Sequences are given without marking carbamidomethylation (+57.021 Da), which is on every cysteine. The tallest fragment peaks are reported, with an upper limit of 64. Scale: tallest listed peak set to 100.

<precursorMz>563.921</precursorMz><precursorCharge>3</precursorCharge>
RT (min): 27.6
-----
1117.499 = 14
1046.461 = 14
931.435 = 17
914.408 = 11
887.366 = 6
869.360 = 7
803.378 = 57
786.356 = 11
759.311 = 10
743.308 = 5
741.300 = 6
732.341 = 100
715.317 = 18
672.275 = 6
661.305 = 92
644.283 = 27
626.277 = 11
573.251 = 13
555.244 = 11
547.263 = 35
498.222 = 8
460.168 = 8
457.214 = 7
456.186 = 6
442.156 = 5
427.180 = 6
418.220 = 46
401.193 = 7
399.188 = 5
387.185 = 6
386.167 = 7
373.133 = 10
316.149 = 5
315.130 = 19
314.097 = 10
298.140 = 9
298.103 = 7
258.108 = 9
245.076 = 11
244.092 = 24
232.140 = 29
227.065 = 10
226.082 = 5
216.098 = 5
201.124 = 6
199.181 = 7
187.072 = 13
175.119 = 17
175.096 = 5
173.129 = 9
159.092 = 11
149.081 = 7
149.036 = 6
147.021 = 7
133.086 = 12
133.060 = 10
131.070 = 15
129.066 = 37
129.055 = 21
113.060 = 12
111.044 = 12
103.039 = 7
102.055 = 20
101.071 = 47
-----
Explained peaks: 175.119 is y1, 232.140 is y2, 418.220 is y3, 547.263 is y4, 661.305 is y5, 732.341 is y6, 803.378 is y7, 931.435 is y8, 1046.461 is y9, 1117.499 is y10, 129.066 is b2, 258.108 is b3, 373.133 is b4, 460.168 is b5, 573.251 is b6, 644.283 is b7, 759.311 is b8, 887.366 is b9, 401.193 is y3-NH3, 715.317 is y6-NH3, 786.356 is y7-NH3, 914.408 is y8-NH3, 457.214 is y8-H2O^2+, 442.156 is b5-H2O, 555.244 is b6-H2O, 626.277 is b7-H2O, 741.300 is b8-H2O, 869.360 is b9-H2O, 101.071 is a2, 173.129 is int(SL-CO), 187.072 is int(AD), 201.124 is int(SL), 216.098 is int(DQ-CO), 227.065 is int(ED-H2O), 244.092 is int(DQ), 245.076 is int(ED), 298.140 is int(DSL-H2O), 315.130 is int(ADQ), 316.149 is int(DSL), 386.167 is int(ADQA), 387.185 is int(DSLA), 102.055 is imm(E), 159.092 is imm(W)
ID: GAEDSLADQAANEWGR, probability 0.99
Formula: C69H104N22O28
Calculated monoisotopic mass: 1688.7390 Da
Explained intensity: 82%
Cleavages seen: 14 of 15
From protein: Serum amyloid A-1 protein (SAA1, P0DJI8)
Species: Homo sapiens
Stretches of unproven order: G1-A2

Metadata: The sample comes from Homo sapiens. The sample: material: high density lipoprotein (HDL) particles; clinical group: chronic heart failure, NYHA class IIIb; fraction: SCX salt step 2 mM; method: 2D SCX/RP LC-MS/MS, Q Exactive. Fragmentation type: HCD.